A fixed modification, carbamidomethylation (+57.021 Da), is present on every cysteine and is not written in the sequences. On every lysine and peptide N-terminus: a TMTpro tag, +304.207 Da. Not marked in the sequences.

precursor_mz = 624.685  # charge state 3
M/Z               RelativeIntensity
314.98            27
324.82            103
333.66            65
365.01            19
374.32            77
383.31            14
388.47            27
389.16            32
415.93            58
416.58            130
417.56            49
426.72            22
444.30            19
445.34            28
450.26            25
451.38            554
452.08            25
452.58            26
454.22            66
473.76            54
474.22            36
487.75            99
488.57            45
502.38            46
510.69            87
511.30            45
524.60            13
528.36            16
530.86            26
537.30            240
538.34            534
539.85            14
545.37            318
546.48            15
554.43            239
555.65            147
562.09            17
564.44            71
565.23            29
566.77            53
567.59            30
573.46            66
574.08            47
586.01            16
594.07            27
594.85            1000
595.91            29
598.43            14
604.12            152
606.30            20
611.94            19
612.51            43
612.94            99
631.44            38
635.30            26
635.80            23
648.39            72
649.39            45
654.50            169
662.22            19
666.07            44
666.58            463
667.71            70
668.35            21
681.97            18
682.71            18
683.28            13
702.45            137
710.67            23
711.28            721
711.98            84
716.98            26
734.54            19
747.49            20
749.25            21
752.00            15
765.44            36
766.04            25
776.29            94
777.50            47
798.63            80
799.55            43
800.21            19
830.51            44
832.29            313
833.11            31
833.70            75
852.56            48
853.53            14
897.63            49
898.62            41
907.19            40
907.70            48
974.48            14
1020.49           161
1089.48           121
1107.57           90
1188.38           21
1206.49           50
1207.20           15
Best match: VDEQMLSVQSK
Confidence: firm, 99%
Elemental formula: C68[13C]14H140N16[15N]4O26S; Matched intensity: 58%; Cleavages seen: 7 of 10; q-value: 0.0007; Protein match: Tubulin beta-4A chain (Tubb4a, Q9D6F9); Protein's organism: Mus musculus; Measured neutral mass: 1871.033 Da; Peptide ends: one end was not made by the enzyme; Order not fixed by the main ion series: V1-E3, M5-L6
Explained peaks:
- b3++ or y3-H2O++, 324.82
- y5++, 426.72
- y1, 451.38
- b6++, 510.69
- y2, 538.34
- b7-H2O++, 545.37
- b7++, 554.43
- b8-H2O++, 594.85
- b8++ or y8-H2O++, 604.12
- y8++, 612.94
- y3, 666.58
- y3 iso1, 667.71
- b10-H2O++, 702.45
- b10++, 711.28
- y4-H2O, 747.49
- y4, 765.44
- b4, 776.29
- y5, 852.56
- y5 iso1, 853.53
- b6, 1020.49
- b7-H2O, 1089.48
- b7, 1107.57

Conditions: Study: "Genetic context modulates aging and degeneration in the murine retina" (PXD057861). Species of origin: Mus musculus. Sample details: material: retina; mixed conditions: nine mouse strains at 4, 12 and 18 months, both sexes, plus pooled carrier channel. Proteolysis: trypsin. Fragment spectra were generated by CID and measured on Orbitrap Eclipse. Fragments were measured at unit resolution, so match them within 0.5 m/z.